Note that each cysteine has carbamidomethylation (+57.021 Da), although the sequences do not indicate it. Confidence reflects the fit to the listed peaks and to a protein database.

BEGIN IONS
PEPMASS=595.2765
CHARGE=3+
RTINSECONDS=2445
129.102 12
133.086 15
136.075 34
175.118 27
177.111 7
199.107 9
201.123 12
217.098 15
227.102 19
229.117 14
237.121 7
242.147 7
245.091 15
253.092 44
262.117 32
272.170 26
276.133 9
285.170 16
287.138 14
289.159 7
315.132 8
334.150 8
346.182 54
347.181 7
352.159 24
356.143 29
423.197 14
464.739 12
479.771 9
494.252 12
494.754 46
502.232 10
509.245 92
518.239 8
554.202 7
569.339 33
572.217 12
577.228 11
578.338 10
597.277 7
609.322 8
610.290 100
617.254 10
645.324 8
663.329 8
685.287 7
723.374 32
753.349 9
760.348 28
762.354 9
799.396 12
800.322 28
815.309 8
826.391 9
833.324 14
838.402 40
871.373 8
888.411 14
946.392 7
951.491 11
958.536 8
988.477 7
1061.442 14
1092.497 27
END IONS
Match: FNPEESELDLTYGNR [almost certain, 99%]
Modified residues: none
Elemental formula: C77H114N20O29
Theoretical neutral mass: 1782.8061 Da
Matched intensity: 49%
Bonds covered: 10 of 14
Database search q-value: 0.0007
Organism: Homo sapiens
Neutral mass: 1782.808 Da
Order not fixed by the main ion series: F1-N2, P3-E5, S6-E7
Peak assignments:
610.290 → y(5)
509.245 → y(4)
346.182 → y(3)
838.402 → y(7)
136.075 → immonium Y
723.374 → y(6)
262.117 → b(2)
356.143 → internal PEE
175.118 → y(1)
227.102 → internal PE
245.091 → b(2)-NH3
229.117 → internal LD
833.324 → b(7)
1061.442 → b(9)
201.123 → internal LD-CO
572.217 → internal PEESE
951.491 → y(8)
617.254 → b(5)
199.107 → internal PE-CO
289.159 → y(2)

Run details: This sample is of Homo sapiens origin. Sample conditions: strain: HEK293T; material: immunoprecipitated Flag-tagged G6PD (gel band); extract: anti-Flag immunoprecipitation, in-gel tryptic digest. The digesting enzyme was trypsin. Acquisition: HCD on Q Exactive.